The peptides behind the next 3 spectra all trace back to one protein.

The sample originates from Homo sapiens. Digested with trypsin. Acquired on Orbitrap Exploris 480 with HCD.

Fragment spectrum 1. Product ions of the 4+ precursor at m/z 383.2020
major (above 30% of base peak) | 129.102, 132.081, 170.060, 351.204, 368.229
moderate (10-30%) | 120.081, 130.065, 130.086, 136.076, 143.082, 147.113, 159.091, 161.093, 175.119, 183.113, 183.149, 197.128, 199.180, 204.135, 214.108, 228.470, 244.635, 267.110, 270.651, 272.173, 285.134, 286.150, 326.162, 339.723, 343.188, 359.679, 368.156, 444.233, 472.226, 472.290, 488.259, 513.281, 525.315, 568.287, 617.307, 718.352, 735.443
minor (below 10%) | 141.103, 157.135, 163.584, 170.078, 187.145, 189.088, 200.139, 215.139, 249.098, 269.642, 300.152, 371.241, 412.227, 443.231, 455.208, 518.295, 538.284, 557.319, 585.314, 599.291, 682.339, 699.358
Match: WRELNLTEHFGK, probability 0.99
Fragment ions:
| m/z | ion |
|---|---|
| 120.081 | Imm-F |
| 129.102 | y1-H2O |
| 130.086 | y1-NH3 |
| 147.113 | y1 |
| 159.091 | Imm-W |
| 163.584 | b2-NH3²⁺ |
| 204.135 | y2 |
| 244.635 | y4²⁺ |
| 300.152 | y5-H2O²⁺ |
| 326.162 | b2-NH3 |
| 343.188 | b2 |
| 351.204 | y3 |
| 359.679 | y6²⁺ |
| 368.156 | internal-TEH |
| 444.233 | a3 |
| 455.208 | b3-NH3 |
| 472.226 | b3 |
| 488.259 | y4 |
| 513.281 | internal-RELN |
| 557.319 | a4 |
| 568.287 | b4-NH3 |
| 585.314 | b4 |
| 599.291 | y5-H2O |
| 617.307 | y5 |
| 682.339 | b5-NH3 |
| 699.358 | b5 |
| 718.352 | y6 |

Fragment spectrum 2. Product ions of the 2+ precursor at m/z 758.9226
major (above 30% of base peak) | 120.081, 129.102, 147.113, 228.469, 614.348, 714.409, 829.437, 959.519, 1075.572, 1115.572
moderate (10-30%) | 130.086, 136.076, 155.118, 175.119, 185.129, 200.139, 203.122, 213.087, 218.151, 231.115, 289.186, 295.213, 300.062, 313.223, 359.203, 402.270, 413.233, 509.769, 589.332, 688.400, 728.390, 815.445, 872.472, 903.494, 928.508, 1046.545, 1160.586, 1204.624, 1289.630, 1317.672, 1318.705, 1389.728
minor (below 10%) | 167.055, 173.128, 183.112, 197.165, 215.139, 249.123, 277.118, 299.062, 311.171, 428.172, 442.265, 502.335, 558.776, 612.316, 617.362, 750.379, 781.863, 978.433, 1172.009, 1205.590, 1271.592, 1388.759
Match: KALEFVTNPDIAAK, probability 0.99
Fragment ions:
| m/z | ion |
|---|---|
| 120.081 | Imm-F |
| 129.102 | y1-H2O |
| 130.086 | y1-NH3 |
| 147.113 | y1 |
| 183.112 | b2-NH3 |
| 200.139 | b2 |
| 218.151 | y2 |
| 289.186 | y3 |
| 295.213 | b3-H2O |
| 313.223 | b3 |
| 402.270 | y4 |
| 442.265 | b4 |
| 589.332 | b5 |
| 614.348 | y6 |
| 688.400 | b6 |
| 728.390 | y7 |
| 829.437 | y8 |
| 903.494 | b8 |
| 928.508 | y9 |
| 1075.572 | y10 |
| 1115.572 | b10 |
| 1204.624 | y11 |
| 1388.759 | y13 |

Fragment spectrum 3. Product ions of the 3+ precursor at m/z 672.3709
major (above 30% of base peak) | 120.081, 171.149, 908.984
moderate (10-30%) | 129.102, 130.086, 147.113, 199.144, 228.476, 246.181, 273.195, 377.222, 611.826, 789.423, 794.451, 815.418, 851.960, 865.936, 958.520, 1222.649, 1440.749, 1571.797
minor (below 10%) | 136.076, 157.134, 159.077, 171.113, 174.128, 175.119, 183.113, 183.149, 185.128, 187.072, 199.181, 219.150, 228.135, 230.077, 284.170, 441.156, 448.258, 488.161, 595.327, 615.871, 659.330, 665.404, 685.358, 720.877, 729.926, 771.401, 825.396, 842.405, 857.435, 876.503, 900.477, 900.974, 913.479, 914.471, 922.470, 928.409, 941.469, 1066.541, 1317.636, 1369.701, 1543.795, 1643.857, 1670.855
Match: VVNDEEVVRVPLAFAMVK, probability 0.99
Fragment ions:
| m/z | ion |
|---|---|
| 120.081 | Imm-F |
| 129.102 | y1-H2O |
| 130.086 | y1-NH3 |
| 147.113 | y1 |
| 157.134 | internal-LA-CO |
| 171.149 | a2 |
| 185.128 | internal-LA |
| 199.144 | b2 |
| 230.077 | internal-ND |
| 246.181 | y2 |
| 377.222 | y3 |
| 448.258 | y4 |
| 488.161 | internal-NDEE |
| 595.327 | y5 |
| 615.871 | y11²⁺ |
| 665.404 | y12²⁺ |
| 729.926 | y13²⁺ |
| 794.451 | y14²⁺ |
| 851.960 | y15²⁺ |
| 876.503 | y8 |
| 900.477 | y16-NH3²⁺ |
| 900.974 | y16-NH3²⁺+i |
| 908.984 | y16²⁺ |
| 958.520 | y17²⁺ |

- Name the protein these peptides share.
  Small subunit processome component 20 homolog (UTP20, O75691).